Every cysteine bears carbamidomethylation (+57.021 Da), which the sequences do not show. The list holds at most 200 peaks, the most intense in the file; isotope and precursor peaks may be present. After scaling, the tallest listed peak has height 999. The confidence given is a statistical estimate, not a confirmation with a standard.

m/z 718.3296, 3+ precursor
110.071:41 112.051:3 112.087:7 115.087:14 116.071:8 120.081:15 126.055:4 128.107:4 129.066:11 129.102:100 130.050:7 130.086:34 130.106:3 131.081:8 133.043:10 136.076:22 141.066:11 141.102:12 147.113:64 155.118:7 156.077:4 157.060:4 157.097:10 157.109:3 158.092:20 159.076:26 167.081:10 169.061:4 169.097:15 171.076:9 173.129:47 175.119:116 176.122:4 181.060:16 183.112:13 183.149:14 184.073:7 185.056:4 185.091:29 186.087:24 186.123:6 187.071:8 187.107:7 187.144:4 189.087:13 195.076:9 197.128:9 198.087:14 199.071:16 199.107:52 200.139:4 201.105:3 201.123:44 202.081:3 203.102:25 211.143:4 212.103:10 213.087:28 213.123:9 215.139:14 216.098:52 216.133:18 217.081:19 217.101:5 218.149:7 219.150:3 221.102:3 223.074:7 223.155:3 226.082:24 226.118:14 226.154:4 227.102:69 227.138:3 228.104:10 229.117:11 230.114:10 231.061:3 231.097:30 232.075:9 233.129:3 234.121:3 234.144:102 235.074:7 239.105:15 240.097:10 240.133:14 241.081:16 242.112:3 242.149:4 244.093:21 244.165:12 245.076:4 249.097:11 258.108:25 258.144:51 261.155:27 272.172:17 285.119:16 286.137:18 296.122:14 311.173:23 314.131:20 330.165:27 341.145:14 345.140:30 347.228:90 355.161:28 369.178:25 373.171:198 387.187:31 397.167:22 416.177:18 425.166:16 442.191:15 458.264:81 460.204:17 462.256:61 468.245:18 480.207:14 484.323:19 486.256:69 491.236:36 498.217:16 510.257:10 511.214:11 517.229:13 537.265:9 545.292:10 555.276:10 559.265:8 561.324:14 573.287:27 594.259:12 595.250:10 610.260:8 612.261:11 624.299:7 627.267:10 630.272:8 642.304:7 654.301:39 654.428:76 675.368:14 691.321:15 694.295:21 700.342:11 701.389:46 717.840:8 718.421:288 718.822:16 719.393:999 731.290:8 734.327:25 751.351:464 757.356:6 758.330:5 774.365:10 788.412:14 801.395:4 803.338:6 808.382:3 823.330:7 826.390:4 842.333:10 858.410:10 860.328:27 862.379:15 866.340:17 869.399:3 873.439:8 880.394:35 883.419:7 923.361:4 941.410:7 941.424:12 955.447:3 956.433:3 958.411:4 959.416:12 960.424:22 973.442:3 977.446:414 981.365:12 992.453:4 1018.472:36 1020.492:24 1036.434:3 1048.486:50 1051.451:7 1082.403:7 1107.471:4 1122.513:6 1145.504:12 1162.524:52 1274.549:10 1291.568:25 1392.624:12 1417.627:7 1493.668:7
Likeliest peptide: ISQETTTTENAPEPYYH(+15.99)R
Confidence in the match: moderate
Other contenders: none in contention
Precursor neutral mass: 2151.967 Da
What each peak is: 110.07 imm(H) | 112.09 imm(R-NH3) | 136.08 imm(Y) | 156.08 y2-NH3^2+ | 157.11 y1-H2O | 158.09 y1-NH3 | 173.13 a2 | 175.12 y1 | 176.12 y1 M+1 | 183.11 b2-H2O | 201.12 b2 | 311.17 b3-H2O | 345.14 int SQE | 416.18 int TENA | 460.20 int QETT | 491.24 y3 | 642.30 b6-H2O | 654.30 y4 | 734.33 y5-NH3 | 751.35 y5 | 803.34 int PEPYYH(+15.99) | 862.38 y6-H2O | 880.39 y6 | 960.42 y7-NH3 | 973.44 b9-H2O | 977.45 y7 | 1048.49 y8 | 1145.50 y9-NH3 | 1162.52 y9 | 1274.55 y10-NH3 | 1291.57 y10 | 1392.62 y11 | 1493.67 y12

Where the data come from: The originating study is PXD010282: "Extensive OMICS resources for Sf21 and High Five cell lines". Species in the dataset: Spodoptera frugiperda and Trichoplusia ni. Recorded for this sample: strain: Sf21; material: cells; extract: tryptic peptides, high pH reversed-phase prefractionated; method: MaxQuant Andromeda peak list, HCD FTMS. The digestion used trypsin. These are deconvoluted peaks, so an ion of higher charge, the precursor included, can appear at its 1+ m/z.